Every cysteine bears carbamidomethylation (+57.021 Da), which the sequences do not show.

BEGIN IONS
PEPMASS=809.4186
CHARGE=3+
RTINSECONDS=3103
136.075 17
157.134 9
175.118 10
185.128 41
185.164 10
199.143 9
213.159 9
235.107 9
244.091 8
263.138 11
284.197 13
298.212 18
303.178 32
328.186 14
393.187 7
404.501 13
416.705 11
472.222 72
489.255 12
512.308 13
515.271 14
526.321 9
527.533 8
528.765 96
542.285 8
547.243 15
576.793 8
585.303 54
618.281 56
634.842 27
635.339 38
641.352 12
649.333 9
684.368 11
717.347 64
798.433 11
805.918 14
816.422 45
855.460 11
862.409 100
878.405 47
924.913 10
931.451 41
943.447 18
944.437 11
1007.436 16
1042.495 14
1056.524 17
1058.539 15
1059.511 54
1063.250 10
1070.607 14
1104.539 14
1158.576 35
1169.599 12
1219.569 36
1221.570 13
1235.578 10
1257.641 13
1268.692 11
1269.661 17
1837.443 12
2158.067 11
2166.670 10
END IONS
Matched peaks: y(1) at 175.118, y(3) at 303.178, y(5) at 547.243, y(6) at 618.281, y(7) at 717.347, y(8) at 816.422, y(9) at 931.451, y(10) at 1059.511, y(11) at 1158.576, y(12) at 1257.641, b(4) at 489.255, b(8) at 943.447, b(8) 2+ at 472.222, b(9) at 1056.524, b(9) 2+ at 528.765, b(10) at 1169.599, b(10) 2+ at 585.303, b(11) at 1268.692, b(11) 2+ at 634.842, b(12) 2+ at 684.368, b(14) 2+ at 805.918, b(15) 2+ at 855.460, y(10)-NH3 at 1042.495, b(10)-NH3 2+ at 576.793, int. LV-CO at 185.164, int. VV at 199.143, int. LV at 213.159, int. QN[+0.9840] at 244.091, b(11) 2+ 13C at 635.339
Proposed peptides:
1. HHLTPDNQLLVVQN[+0.9840]VVAEDAGR (0.99)
Mods: deamidation on N14
Precursor mass error: -0.4 ppm
Backbone bonds with an ion: 13 of 21
Protein match: Leucine-rich repeats and immunoglobulin-like domains protein 1 (LRIG1, Q96JA1)
Location: 739-760
Protein's organism: Homo sapiens
Observed mass: 2425.234 Da
Order taken from the database: H1-T4, P5-Q8, E18-D19, A20-G21

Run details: Species: Homo sapiens. Digest: trypsin. How were the ions fragmented? By HCD.